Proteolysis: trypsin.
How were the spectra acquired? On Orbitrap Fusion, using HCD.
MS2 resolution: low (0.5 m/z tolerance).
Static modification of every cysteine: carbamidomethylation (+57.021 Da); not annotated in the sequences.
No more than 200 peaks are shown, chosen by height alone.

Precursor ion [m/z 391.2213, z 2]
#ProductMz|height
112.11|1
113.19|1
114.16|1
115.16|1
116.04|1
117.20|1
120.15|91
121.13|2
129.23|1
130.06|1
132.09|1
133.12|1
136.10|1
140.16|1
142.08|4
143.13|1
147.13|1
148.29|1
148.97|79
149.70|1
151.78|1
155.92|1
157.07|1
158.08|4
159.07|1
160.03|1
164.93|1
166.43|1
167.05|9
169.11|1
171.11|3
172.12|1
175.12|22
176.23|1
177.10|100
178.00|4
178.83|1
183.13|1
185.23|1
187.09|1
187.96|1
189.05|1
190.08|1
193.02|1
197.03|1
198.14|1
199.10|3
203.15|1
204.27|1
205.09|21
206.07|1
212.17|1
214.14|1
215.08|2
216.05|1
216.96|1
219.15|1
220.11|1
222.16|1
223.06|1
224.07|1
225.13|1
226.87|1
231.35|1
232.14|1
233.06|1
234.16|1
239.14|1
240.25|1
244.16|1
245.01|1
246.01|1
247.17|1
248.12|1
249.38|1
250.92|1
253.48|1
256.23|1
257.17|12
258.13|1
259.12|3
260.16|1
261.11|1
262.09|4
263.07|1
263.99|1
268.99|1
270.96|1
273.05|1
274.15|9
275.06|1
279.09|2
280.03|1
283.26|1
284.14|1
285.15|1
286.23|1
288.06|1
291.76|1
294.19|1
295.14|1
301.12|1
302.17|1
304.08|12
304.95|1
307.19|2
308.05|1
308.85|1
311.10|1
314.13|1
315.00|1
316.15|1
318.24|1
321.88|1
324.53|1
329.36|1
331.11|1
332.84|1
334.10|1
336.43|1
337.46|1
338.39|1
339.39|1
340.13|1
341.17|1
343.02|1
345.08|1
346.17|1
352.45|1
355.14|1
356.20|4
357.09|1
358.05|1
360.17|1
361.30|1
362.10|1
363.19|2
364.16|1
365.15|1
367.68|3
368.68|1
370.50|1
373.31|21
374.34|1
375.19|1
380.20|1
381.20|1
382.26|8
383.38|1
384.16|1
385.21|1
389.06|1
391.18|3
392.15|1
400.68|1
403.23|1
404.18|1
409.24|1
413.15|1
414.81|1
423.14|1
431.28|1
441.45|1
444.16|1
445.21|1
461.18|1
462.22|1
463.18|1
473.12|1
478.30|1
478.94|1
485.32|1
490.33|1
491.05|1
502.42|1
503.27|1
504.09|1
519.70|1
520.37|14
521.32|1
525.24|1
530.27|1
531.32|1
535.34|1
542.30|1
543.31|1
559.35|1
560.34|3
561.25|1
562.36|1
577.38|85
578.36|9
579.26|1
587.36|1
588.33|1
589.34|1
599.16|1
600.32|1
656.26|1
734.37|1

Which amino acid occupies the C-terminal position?
Arginine [R].

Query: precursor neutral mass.
780.428 Da, calculated as (m/z − 1.00728) × 2.

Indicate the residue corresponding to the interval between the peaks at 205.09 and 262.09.
The step is 57.00; glycine (G) has residue mass 57.02 and matches it.

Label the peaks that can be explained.
y1 (175.12); y2 (274.15); y3 (373.31); y4 (520.37); y5 (577.38); y6²⁺ (363.19); b2 (205.09); b3 (262.09); y1-NH3 (158.08); y2-NH3 (257.17); y3-NH3 (356.20); y5-NH3 (560.34); a2 (177.10); precursor-H2O²⁺ (382.26); immonium F (120.15); y3-NH3+i (357.09); y3+i (374.34); y4+i (521.32); y5-NH3+i (561.25); y5+i (578.36)

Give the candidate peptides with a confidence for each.
GFGFVVR
Est. probability: 99%

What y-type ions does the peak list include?
y1, y2, y3, y4, y5 and y6.

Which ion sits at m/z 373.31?
m/z: 373.31 | Ion: y3 | Description: the last 3 residues (VVR), charge 1+

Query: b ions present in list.
b2 and b3.

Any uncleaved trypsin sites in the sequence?
None.